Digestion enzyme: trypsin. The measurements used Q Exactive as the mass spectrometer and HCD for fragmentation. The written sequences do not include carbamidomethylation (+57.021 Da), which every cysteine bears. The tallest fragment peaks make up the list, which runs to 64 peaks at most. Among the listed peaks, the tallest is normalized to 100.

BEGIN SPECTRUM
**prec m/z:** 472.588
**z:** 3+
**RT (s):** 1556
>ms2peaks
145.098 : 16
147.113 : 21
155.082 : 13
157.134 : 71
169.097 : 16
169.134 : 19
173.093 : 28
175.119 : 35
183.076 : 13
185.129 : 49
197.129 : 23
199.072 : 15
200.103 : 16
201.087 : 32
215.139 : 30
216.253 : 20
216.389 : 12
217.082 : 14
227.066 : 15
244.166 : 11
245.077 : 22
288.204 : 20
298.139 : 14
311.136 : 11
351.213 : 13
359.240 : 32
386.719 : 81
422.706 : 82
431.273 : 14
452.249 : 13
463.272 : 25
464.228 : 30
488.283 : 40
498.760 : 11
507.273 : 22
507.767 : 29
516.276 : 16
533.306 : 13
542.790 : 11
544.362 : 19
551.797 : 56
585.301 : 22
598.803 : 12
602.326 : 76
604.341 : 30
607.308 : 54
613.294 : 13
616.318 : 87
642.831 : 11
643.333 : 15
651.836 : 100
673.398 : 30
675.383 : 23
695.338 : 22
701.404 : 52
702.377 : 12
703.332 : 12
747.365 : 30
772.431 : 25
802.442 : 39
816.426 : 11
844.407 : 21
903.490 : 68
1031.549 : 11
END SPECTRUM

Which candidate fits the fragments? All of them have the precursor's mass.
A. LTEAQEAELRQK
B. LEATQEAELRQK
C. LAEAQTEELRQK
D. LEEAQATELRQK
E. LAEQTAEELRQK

The peptide is LAEAQTEELRQK (C). Totals of matched b and y ions: 6 for A, 6 for B, 13 for C, 5 for D and 9 for E.

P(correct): 0.99
Fragment ions:
| m/z | ion |
|---|---|
| 651.84 | y_11++ |
| 616.32 | y_10++ |
| 157.13 | a_2 |
| 903.49 | y_7 |
| 551.80 | y_9++ |
| 607.31 | y_10-H2O++ |
| 185.13 | b_2 |
| 802.44 | y_6 |
| 201.09 | int. AE |
| 673.40 | y_5 |
| 507.77 | y_8-NH3++ |
| 173.09 | int. AE-CO |
| 507.27 | y_8-H2O++ |
| 147.11 | y_1 |
| 544.36 | y_4 |
| 516.28 | y_8++ |
| 200.10 | int. AQ |
| 643.33 | y_11-H2O++ 13C |
| 431.27 | y_3 |
| 183.08 | int. AE-H2O |
| 452.25 | y_7++ |
| 542.79 | y_9-H2O++ |
| 1031.55 | y_8 |
| 642.83 | y_11-H2O++ |